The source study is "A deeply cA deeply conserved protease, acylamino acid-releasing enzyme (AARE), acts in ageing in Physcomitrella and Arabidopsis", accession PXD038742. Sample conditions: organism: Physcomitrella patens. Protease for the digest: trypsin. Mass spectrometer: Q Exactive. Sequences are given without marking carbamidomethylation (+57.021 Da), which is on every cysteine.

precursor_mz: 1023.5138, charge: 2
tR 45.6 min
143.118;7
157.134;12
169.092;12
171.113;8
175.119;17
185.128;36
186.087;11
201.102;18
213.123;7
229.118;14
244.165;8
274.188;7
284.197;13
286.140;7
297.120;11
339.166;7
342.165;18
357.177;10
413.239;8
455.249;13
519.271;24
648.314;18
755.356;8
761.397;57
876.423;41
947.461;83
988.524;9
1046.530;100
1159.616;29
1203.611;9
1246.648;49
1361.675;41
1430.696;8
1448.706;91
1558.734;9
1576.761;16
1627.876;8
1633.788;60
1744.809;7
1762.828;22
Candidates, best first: {"IAVEGQSDSIVADIENMVR": "99%"}
Share of listed intensity explained: 86%
Cleavages seen: 16 of 18
Protein match: Dynamin-related GTPase (LOC112296108, A9SRT4)
Protein positions: 149-167
Observed mass: 2045.013 Da
Labelled peaks: y1 (175.119); y2 (274.188); y4 (519.271); y5 (648.314); y6 (761.397); y7 (876.423); y8 (947.461); y9 (1046.530); y10 (1159.616); y11 (1246.648); y12 (1361.675); y13 (1448.706); y14 (1576.761); y15 (1633.788); y16 (1762.828); b2 (185.128); b3 (284.197); b4 (413.239); y13-H2O (1430.696); y16-H2O (1744.809); a2 (157.134); int AV-CO (143.118); int AV (171.113); int GQ (186.087); int VE (229.118); int VEG (286.140); int IEN-H2O (339.166); int IEN (357.177)